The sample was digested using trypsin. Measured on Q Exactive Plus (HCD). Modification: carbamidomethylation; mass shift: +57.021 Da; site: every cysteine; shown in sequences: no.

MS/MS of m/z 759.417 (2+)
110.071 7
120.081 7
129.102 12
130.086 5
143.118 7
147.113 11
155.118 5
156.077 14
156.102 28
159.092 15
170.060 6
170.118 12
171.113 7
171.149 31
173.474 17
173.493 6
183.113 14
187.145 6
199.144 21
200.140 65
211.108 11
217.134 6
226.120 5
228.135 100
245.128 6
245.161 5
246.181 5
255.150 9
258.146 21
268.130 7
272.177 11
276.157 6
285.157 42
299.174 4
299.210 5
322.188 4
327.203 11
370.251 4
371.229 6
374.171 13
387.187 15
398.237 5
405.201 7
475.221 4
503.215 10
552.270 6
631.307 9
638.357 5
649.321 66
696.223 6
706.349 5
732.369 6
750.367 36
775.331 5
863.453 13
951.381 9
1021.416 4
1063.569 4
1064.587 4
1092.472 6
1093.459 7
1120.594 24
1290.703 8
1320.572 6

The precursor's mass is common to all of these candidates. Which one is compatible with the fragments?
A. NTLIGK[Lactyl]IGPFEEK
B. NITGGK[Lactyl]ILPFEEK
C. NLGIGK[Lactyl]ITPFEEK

NLGIGK[Lactyl]ITPFEEK, option C.

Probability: 90%
Identified fragments:
228.135	b2
649.321	y5
200.140	a2
285.157	b3
750.367	y6
1120.594	y9
258.146	y2-H2O
387.187	y3-H2O
863.453	y7
374.171	int PFE
129.102	y1-H2O
211.108	b2-NH3
147.113	y1
503.215	int PFEE
631.307	y5-H2O
1290.703	y11
120.081	immonium F
405.201	y3
143.118	int LG-CO
171.113	int LG
268.130	b3-NH3
245.128	int PF
371.229	int IGK[Lactyl]
276.157	y2
552.270	y4
217.134	int PF-CO
732.369	y6-H2O
130.086	y1-NH3
638.357	b6-NH3
398.237	b4
1063.569	y8
475.221	int TPFE